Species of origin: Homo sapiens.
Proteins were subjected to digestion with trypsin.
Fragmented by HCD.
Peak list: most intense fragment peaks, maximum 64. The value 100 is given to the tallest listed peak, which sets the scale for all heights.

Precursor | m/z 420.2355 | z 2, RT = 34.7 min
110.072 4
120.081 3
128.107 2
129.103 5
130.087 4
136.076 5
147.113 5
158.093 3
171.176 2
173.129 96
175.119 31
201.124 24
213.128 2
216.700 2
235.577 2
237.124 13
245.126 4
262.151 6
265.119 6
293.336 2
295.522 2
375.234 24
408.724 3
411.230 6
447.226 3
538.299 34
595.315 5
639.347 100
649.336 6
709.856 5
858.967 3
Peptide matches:
#1 SLTYLSR (prob. 99%)
PTMs: none; Molecular formula: C37H62N10O12; Matched intensity: 86%; Observed mass: 838.456 Da; Order not fixed by the main ion series: S1-L2
Fragment matches: 136.076 immonium Y; 158.093 y1-NH3+; 173.129 a2+; 175.119 y1+; 201.124 b2+; 237.124 TY-CO internal; 245.126 y2-NH3+; 262.151 y2+; 265.119 TY internal; 375.234 y3+; 411.230 prec-H2O++; 447.226 b4-H2O+; 538.299 y4+; 639.347 y5+